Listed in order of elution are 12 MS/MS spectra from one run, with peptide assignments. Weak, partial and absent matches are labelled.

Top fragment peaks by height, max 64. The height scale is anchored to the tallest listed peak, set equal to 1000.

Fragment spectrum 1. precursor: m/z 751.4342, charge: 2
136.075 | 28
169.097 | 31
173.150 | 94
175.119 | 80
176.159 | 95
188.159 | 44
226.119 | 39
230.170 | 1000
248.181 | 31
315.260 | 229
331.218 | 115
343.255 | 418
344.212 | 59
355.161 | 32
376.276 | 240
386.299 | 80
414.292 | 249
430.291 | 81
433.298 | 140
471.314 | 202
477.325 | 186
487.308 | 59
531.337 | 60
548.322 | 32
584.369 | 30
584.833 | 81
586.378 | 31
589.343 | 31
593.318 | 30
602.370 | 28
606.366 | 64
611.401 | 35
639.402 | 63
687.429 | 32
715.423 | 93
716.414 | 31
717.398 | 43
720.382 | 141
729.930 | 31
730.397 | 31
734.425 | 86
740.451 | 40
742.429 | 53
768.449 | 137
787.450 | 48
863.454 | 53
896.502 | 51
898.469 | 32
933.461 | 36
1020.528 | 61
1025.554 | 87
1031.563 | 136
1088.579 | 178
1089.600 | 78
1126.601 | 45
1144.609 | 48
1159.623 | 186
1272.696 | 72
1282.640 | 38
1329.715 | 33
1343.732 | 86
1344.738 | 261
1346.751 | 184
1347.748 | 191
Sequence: [TMT6plex]-LAGPAEQETK[TMT6plex] - 0.99
Elemental formula: C60[13C]8H114N14[15N]2O21; Theoretical neutral mass: 1500.8554 Da; Error: -1.0 ppm; Intensity explained: 59%; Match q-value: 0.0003; Protein match: Equilibrative nucleoside transporter 1 (Slc29a1, Q9JIM1); Species: Mus musculus; Precursor neutral mass: 1500.854 Da; Peptide ends: one end was not made by the enzyme
Identified fragments: {"169.097": "int(PA)", "226.119": "int(AGP)", "230.170": "tag ion", "315.260": "a1", "343.255": "b1", "355.161": "int(GPAE)", "376.276": "y1", "386.299": "a2", "414.292": "b2", "471.314": "b3", "477.325": "y2", "589.343": "y3-17", "606.366": "y3", "639.402": "b5", "716.414": "y4-18", "717.398": "y4-17", "734.425": "y4", "740.451": "a6", "742.429": "precursor-18^2", "768.449": "b6", "896.502": "b7", "1025.554": "b8", "1031.563": "y7", "1088.579": "y8", "1126.601": "b9", "1159.623": "y9"}

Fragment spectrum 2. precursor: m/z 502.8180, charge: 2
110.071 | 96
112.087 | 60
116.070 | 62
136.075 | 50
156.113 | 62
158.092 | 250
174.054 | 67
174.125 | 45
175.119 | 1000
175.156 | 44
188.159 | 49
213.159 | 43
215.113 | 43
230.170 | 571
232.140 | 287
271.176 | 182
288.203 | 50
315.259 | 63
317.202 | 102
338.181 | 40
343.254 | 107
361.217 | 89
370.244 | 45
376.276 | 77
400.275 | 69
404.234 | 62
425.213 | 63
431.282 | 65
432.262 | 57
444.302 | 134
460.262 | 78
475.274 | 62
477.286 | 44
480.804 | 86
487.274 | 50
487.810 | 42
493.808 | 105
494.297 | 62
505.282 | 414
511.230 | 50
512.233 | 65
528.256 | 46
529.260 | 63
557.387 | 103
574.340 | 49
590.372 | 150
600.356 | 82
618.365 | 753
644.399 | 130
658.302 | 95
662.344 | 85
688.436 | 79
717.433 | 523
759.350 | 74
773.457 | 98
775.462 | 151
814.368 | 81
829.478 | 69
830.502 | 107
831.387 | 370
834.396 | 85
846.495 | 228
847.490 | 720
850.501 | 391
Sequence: [TMT6plex]-SSTIVLR - 0.98
Elemental formula: C41[13C]4H82N11[15N]O13; Theoretical neutral mass: 1003.6229 Da; Error: -1.4 ppm; Intensity explained: 47%; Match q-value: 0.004; Protein match: Neuron navigator 1 (Nav1, Q8CH77); Species: Mus musculus; Precursor neutral mass: 1003.621 Da
Identified fragments: {"112.087": "imm. R-17", "158.092": "y1-17", "175.119": "y1", "230.170": "tag ion", "271.176": "y2-17", "288.203": "y2", "317.202": "b1", "370.244": "y3-17", "404.234": "b2", "477.286": "a3", "487.274": "b3-18", "493.808": "precursor-18^2", "505.282": "b3", "590.372": "a4", "600.356": "b4-18", "618.365": "b4", "688.436": "y6", "717.433": "b5"}

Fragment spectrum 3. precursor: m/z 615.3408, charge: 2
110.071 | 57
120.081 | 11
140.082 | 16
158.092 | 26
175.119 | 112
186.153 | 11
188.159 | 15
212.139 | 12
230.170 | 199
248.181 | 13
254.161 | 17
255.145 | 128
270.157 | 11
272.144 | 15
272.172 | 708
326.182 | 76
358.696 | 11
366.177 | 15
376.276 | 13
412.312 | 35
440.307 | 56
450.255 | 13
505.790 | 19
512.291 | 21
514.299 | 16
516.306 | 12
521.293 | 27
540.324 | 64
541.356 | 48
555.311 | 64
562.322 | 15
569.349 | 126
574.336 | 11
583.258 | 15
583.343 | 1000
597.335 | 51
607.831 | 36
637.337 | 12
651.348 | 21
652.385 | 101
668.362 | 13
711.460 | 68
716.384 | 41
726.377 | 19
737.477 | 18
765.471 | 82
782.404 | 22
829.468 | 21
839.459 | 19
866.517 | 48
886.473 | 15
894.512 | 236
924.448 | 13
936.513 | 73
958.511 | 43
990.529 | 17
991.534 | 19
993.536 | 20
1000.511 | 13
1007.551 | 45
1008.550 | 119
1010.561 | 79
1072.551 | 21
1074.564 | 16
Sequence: [TMT6plex]-PLEM[Oxidation]IEPR - 0.99
Elemental formula: C51[13C]4H93N12[15N]O16S; Theoretical neutral mass: 1228.6688 Da; Error: -1.5 ppm; Intensity explained: 72%; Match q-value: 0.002; Precursor neutral mass: 1228.667 Da
Identified fragments: {"158.092": "y1-17", "175.119": "y1", "230.170": "tag ion", "254.161": "y2-18", "255.145": "y2-17", "272.172": "y2", "412.312": "a2", "440.307": "b2", "514.299": "y4", "541.356": "a3", "569.349": "b3", "583.343": "precursor-64^2", "597.335": "y5-64", "652.385": "b4-64", "716.384": "b4", "726.377": "y6-64", "765.471": "b5-64", "829.468": "b5", "839.459": "y7-64", "894.512": "b6-64", "958.511": "b6"}

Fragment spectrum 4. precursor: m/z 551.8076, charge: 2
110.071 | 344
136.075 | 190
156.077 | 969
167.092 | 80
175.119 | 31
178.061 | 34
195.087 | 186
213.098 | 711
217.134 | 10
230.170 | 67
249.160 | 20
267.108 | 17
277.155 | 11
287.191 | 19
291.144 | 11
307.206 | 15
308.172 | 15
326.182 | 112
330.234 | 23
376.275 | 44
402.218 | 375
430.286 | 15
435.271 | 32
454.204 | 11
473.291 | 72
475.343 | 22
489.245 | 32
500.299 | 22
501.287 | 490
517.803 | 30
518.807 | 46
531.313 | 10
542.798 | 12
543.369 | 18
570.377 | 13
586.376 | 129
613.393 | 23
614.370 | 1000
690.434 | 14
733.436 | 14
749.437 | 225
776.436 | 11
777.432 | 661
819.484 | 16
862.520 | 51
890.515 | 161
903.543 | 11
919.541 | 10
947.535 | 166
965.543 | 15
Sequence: [TMT6plex]-GDVLYLGH - 0.99
Elemental formula: C48[13C]4H80N11[15N]O14; Theoretical neutral mass: 1101.6021 Da; Error: -1.4 ppm; Intensity explained: 91%; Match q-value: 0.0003; Protein match: Protein OS-9 (Os9, Q8K2C7); Species: Mus musculus; Precursor neutral mass: 1101.601 Da; Peptide ends: one end was not made by the enzyme
Identified fragments: {"110.071": "imm. H", "136.075": "imm. Y", "156.077": "y1", "195.087": "y2-18", "213.098": "y2", "230.170": "tag ion", "249.160": "int(LY-28)", "277.155": "int(LY)", "287.191": "b1", "308.172": "y3-18", "326.182": "y3", "402.218": "b2", "473.291": "a3", "489.245": "y4", "501.287": "b3", "542.798": "precursor-18^2", "586.376": "a4", "614.370": "b4", "749.437": "a5", "777.432": "b5", "862.520": "a6", "890.515": "b6", "919.541": "a7", "947.535": "b7"}

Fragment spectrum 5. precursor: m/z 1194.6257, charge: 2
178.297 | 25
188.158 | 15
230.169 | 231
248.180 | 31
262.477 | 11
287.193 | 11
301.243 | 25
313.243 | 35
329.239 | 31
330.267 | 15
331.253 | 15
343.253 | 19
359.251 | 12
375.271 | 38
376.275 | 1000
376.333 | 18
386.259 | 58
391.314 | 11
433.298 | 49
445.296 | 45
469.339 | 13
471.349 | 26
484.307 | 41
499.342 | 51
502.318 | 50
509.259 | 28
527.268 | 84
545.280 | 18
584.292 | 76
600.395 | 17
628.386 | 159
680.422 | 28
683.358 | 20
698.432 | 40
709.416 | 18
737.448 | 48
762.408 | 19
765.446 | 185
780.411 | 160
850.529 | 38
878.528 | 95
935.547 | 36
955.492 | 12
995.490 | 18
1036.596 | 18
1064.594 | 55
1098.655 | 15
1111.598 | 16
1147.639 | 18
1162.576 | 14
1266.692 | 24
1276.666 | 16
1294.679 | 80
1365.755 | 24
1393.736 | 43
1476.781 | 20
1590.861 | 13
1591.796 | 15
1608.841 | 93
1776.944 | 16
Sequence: [TMT6plex]-VGIEHIGETEVTNPVGC[Trioxidation]K[TMT6plex] - 0.90
Elemental formula: C96[13C]8H172N24[15N]2O35S; Theoretical neutral mass: 2387.2408 Da; Error: -1.7 ppm; Intensity explained: 81%; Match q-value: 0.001; Protein match: E3 SUMO-protein ligase RanBP2 (Ranbp2, Q9ERU9); Species: Mus musculus; Precursor neutral mass: 2387.237 Da
Identified fragments: {"230.169": "tag ion", "301.243": "a1", "329.239": "b1", "359.251": "y1-17", "376.275": "y1", "386.259": "b2", "471.349": "a3", "499.342": "b3", "509.259": "y2-18", "527.268": "y2", "584.292": "y3", "600.395": "a4", "628.386": "b4", "683.358": "y4", "737.448": "a5", "765.446": "b5", "780.411": "y5", "850.529": "a6", "878.528": "b6", "935.547": "b7", "995.490": "y7", "1036.596": "a8", "1064.594": "b8", "1147.639": "b9-18", "1266.692": "a10", "1276.666": "b10-18", "1294.679": "b10", "1365.755": "a11", "1393.736": "b11", "1476.781": "b12-18", "1591.796": "b13-17", "1608.841": "b13"}

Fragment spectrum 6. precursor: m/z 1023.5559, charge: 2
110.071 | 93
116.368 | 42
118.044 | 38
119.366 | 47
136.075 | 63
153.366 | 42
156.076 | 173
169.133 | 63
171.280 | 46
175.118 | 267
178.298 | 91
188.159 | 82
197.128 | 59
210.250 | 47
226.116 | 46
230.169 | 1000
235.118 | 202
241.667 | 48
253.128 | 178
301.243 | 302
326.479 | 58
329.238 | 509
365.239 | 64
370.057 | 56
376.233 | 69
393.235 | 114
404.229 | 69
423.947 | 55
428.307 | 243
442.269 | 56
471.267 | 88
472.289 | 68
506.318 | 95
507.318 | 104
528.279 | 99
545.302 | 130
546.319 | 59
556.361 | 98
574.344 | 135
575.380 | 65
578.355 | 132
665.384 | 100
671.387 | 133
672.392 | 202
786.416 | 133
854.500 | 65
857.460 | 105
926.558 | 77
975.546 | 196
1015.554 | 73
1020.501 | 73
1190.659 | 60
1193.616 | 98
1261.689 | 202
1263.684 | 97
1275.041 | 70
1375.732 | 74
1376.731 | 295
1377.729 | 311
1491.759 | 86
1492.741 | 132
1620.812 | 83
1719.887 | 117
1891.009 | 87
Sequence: [TMT6plex]-VVQN[Deamidated]DAYTAPVLPSSVR - 0.98
Elemental formula: C88[13C]4H149N22[15N]O29; Theoretical neutral mass: 2045.0996 Da; Error: -1.2 ppm; Intensity explained: 40%; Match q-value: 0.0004; Protein match: Polymerase delta-interacting protein 3 (Poldip3, Q8BG81); Species: Mus musculus; Precursor neutral mass: 2045.097 Da
Identified fragments: {"136.075": "imm. Y", "175.118": "y1", "230.169": "tag ion", "301.243": "a1", "329.238": "b1", "428.307": "b2", "528.279": "y5-17", "545.302": "y5", "556.361": "b3", "671.387": "b4", "786.416": "b5", "854.500": "y8", "857.460": "b6", "1020.501": "b7", "1375.732": "y13"}

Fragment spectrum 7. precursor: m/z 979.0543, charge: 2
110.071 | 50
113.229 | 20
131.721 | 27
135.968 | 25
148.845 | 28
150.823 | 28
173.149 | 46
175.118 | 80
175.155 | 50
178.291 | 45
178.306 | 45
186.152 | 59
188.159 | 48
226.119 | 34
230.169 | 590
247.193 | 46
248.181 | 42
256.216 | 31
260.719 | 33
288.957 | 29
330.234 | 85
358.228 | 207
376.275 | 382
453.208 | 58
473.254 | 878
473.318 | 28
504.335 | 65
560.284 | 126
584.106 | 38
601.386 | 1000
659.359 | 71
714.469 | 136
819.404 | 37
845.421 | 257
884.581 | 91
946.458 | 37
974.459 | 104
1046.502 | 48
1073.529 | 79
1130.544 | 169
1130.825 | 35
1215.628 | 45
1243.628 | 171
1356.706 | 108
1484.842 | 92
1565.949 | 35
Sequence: [TMT6plex]-QN[Deamidated]SVADEVGLLPQK[TMT6plex] - 0.99
Elemental formula: C80[13C]8H147N19[15N]2O28; Theoretical neutral mass: 1956.0934 Da; Error: +0.4 ppm; Intensity explained: 81%; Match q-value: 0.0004; Protein match: SUN domain-containing protein 2 (Sun2, Q8BJS4); Species: Mus musculus; Precursor neutral mass: 1956.094 Da
Identified fragments: {"226.119": "int(PQ)", "230.169": "tag ion", "330.234": "a1", "358.228": "b1", "376.275": "y1", "473.254": "b2", "504.335": "y2", "560.284": "b3", "601.386": "y3", "659.359": "b4", "714.469": "y4", "845.421": "b6", "884.581": "y6", "974.459": "b7", "1073.529": "b8", "1130.544": "b9", "1243.628": "b10", "1356.706": "b11", "1484.842": "y12"}

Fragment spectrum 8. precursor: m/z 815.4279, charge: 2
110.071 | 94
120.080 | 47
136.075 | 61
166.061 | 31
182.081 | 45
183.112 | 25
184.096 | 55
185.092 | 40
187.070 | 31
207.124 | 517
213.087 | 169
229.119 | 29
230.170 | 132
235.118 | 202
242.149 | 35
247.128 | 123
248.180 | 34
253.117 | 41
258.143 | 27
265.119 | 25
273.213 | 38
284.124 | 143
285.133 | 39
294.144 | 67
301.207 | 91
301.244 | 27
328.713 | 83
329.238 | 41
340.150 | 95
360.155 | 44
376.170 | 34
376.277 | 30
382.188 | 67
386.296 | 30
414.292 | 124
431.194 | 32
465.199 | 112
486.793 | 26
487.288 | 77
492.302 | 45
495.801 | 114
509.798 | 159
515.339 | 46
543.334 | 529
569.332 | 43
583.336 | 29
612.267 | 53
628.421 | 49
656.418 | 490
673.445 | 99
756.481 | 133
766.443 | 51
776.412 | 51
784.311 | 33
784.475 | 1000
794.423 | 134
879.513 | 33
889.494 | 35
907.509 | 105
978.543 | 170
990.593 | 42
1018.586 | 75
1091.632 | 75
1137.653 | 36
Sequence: [TMT6plex]-AIELQPHFPDAY - 0.99
Elemental formula: C74[13C]4H113N16[15N]O21; Theoretical neutral mass: 1628.8401 Da; Error: +0.7 ppm; Intensity explained: 72%; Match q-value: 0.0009; Precursor neutral mass: 1628.841 Da; Peptide ends: one end was not made by the enzyme
Identified fragments: {"110.071": "imm. H", "120.080": "imm. F", "136.075": "imm. Y", "182.081": "y1", "185.092": "int(PD-28)", "187.070": "int(DA)", "207.124": "int(PH-28)", "213.087": "int(PD)", "230.170": "tag ion", "235.118": "int(PH)", "242.149": "int(LQ)", "253.117": "y2", "273.213": "a1", "284.124": "int(PDA)", "285.133": "int(HF)", "301.207": "b1", "360.155": "int(FPD)", "382.188": "int(PHF)", "386.296": "a2", "414.292": "b2", "431.194": "int(FPDA)", "465.199": "y4", "509.798": "b7^2", "515.339": "a3", "543.334": "b3", "583.336": "b8^2", "612.267": "y5", "628.421": "a4", "656.418": "b4", "756.481": "a5", "784.475": "b5", "990.593": "a7", "1018.586": "b7"}

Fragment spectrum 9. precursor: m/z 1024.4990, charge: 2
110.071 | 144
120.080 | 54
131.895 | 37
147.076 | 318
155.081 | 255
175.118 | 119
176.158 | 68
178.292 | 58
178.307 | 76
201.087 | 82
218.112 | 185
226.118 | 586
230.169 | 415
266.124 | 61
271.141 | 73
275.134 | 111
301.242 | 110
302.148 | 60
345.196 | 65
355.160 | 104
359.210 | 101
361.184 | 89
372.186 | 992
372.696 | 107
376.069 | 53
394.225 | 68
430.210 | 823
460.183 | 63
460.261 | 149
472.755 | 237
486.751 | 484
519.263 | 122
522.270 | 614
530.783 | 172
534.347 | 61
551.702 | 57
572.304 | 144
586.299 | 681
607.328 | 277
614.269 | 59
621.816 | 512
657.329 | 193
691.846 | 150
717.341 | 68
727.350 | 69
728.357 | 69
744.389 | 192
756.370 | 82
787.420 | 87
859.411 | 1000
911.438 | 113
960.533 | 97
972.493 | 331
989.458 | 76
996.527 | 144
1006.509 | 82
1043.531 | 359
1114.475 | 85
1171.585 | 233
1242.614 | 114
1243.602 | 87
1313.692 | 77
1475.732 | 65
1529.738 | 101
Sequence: [TMT6plex]-ETFHDIAQAASEFPGAQ - 0.99
Elemental formula: C88[13C]4H135N22[15N]O30; Theoretical neutral mass: 2046.9850 Da; Error: -0.7 ppm; Intensity explained: 62%; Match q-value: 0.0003; Protein match: ADP-dependent glucokinase (Adpgk, Q8VDL4); Species: Mus musculus; Precursor neutral mass: 2046.983 Da; Peptide ends: one end was not made by the enzyme
Identified fragments: {"110.071": "imm. H", "120.080": "imm. F", "147.076": "y1", "155.081": "int(PG)", "201.087": "y2-17", "218.112": "y2", "226.118": "int(PGA)", "230.169": "tag ion", "271.141": "int(AQA)", "275.134": "y3", "302.148": "int(FPG)", "355.160": "y4-17", "359.210": "b1", "372.186": "y4", "460.261": "b2", "586.299": "b8^2", "607.328": "b3", "621.816": "b9^2", "657.329": "b10^2", "691.846": "b11-18^2", "744.389": "b4", "756.370": "b12-18^2", "859.411": "b5", "972.493": "b6", "1043.531": "b7", "1171.585": "b8", "1242.614": "b9", "1529.738": "b12"}

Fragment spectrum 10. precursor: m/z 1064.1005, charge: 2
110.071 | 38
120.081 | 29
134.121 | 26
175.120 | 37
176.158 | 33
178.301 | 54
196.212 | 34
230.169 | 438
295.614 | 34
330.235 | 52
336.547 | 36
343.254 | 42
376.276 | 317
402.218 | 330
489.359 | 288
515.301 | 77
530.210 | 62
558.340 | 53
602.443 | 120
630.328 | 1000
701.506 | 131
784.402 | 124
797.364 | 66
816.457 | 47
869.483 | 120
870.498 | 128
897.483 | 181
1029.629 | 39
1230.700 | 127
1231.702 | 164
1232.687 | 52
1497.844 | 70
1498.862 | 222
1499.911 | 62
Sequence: [TMT6plex]-GDLDPGLPSTEDVILK[TMT6plex] - 0.99
Elemental formula: C89[13C]8H161N19[15N]2O31; Theoretical neutral mass: 2126.1876 Da; Error: -0.6 ppm; Intensity explained: 66%; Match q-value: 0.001; Precursor neutral mass: 2126.186 Da; Peptide ends: one end was not made by the enzyme
Identified fragments: {"230.169": "tag ion", "376.276": "y1", "402.218": "b2", "489.359": "y2", "515.301": "b3", "530.210": "int(PSTED)", "602.443": "y3", "630.328": "b4", "701.506": "y4", "784.402": "b6", "897.483": "b7"}

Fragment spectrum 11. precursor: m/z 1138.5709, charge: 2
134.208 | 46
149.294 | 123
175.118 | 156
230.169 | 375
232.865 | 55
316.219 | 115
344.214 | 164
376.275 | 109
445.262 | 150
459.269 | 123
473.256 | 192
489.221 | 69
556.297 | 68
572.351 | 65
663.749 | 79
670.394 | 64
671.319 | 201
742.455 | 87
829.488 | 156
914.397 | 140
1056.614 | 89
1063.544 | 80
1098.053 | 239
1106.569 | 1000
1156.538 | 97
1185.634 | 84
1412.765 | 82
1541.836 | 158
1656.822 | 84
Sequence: [TMT6plex]-NEM[Oxidation]DENLEQVSGIIGNLR - 0.99
Elemental formula: C91[13C]4H159N26[15N]O35S; Theoretical neutral mass: 2275.1317 Da; Error: -2.0 ppm; Intensity explained: 70%; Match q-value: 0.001; Protein match: Synaptosomal-associated protein 25 (SNAP25, P60880); Species: Homo sapiens; Precursor neutral mass: 2275.127 Da; Peptide ends: one end was not made by the enzyme
Identified fragments: {"175.118": "y1", "230.169": "tag ion", "316.219": "a1", "344.214": "b1", "445.262": "a2", "459.269": "y4", "473.256": "b2", "572.351": "y5", "671.319": "b4-64", "742.455": "y7", "829.488": "y8", "1056.614": "y10", "1106.569": "precursor-64^2", "1412.765": "y13", "1541.836": "y14"}

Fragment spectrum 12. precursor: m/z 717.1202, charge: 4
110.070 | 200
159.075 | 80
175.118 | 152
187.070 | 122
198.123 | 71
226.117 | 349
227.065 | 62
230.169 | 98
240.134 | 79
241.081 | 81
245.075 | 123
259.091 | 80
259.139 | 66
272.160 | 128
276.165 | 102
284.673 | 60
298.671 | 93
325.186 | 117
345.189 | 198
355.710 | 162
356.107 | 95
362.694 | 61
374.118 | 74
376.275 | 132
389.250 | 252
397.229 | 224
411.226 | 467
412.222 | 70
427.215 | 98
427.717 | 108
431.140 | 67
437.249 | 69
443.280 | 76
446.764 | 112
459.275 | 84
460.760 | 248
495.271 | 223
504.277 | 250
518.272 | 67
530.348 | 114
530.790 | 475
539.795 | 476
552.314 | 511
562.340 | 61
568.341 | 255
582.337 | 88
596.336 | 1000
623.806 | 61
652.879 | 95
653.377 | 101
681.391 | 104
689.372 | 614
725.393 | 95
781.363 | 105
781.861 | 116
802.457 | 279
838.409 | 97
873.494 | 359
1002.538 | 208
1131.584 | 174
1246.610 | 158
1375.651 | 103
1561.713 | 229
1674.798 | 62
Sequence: [TMT6plex]-YPQAIYTLC[Carbamidomethyl]SSC[Carbamidomethyl]ALNM[Oxidation]WLAK[TMT6plex] isolated at M+1 - 0.30; else something unlisted - 0.70
Precursor neutral mass: 2864.452 Da (M+1 peak)
Identified fragments: {"230.169": "tag ion", "376.275": "y1", "504.277": "y6^2", "596.336": "y8^2", "689.372": "b4", "802.457": "b5"}

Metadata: The study's record names Homo sapiens and Mus musculus. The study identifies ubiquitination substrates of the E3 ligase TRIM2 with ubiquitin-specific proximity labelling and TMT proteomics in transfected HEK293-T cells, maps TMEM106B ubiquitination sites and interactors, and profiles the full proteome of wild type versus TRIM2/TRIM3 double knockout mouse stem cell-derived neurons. Sample details: method: TMT isobaric labelling, high pH reversed-phase fractionation, nanoLC-MS/MS DDA; fraction: fraction 10. The peptides result from digestion with trypsin. Tandem mass spectra were obtained by HCD.